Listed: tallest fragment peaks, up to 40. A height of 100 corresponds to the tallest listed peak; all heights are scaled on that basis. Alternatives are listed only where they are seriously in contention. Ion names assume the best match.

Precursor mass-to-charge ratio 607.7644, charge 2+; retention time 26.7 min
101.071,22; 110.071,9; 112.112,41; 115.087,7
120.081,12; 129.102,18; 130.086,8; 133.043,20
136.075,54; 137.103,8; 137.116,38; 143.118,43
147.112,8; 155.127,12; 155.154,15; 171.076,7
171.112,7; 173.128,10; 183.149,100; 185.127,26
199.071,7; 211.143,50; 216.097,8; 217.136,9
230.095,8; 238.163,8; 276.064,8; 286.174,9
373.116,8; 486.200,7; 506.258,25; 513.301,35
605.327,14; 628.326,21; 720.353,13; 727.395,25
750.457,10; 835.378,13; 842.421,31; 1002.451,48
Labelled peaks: {"F immonium": 120.081, "Y immonium": 136.075, "y1": 185.127, "b2-18": 199.071, "y4": 506.258, "y5": 605.327, "y6": 720.353, "y7": 835.378}
First choice: ESYDDVSSFR[Label:13C(6)15N(4)]
Match confidence: 0.95
Not ruled out: nothing close
Calculated mass: 1213.5127 Da; Precursor mass error: +1.3 ppm; Explained intensity: 20%; Cleavages seen: 5 of 9; Neutral mass: 1213.514 Da

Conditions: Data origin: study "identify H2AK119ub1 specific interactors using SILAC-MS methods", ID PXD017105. The biological material was derived from Homo sapiens. Experimental condition: strain: HEK293T; material: nuclear extract pull-down; extract: mononucleosome pull-down, in-gel digest; bait: H2AK119ub1 mononucleosome and unmodified H2A mononucleosome mixed. Protease used: trypsin. Fragmentation: HCD; instrument: Q Exactive.